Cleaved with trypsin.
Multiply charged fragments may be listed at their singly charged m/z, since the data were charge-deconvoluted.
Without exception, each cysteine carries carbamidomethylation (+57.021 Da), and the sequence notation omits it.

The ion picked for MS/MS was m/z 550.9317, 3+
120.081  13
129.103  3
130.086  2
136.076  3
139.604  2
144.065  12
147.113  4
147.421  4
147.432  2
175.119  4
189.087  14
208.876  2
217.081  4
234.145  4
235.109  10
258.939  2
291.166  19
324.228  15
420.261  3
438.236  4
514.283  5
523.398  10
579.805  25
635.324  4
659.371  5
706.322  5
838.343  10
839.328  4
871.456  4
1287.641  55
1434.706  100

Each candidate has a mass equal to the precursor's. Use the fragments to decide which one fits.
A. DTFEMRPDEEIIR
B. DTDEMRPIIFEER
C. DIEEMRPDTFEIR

A, i.e. DTFEMRPDEEIIR.

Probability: 0.99
Interpreted peaks:
120.081	imm. F
175.119	y1
189.087	a2
217.081	b2
514.283	y8^2
579.805	y9^2
635.324	y10-H2O^2
659.371	y5
871.456	y7
1287.641	y10
1434.706	y11